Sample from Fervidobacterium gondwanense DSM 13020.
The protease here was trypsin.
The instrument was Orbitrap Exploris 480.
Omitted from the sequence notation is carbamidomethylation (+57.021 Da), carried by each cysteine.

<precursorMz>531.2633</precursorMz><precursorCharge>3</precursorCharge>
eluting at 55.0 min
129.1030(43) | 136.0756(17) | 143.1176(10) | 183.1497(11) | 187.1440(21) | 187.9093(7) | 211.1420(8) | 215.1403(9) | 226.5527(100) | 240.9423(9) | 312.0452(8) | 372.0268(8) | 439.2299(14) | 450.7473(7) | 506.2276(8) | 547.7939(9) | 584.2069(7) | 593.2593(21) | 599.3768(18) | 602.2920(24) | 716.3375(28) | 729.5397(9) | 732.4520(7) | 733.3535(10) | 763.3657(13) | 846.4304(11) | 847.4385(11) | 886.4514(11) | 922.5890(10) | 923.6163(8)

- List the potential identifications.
  #1 DKADYIGINYYTR [99%]

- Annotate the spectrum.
  136.08 = immonium Y, 439.23 = y3, 593.26 = b5, 602.29 = y4, 716.34 = y5, 763.37 = b7, 886.45 = y7

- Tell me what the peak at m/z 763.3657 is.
  The ion observed at m/z 763.3657 is b7. It represents the first 7 residues (DKADYIG), charge 1+.

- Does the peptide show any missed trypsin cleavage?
  1 missed: after K2.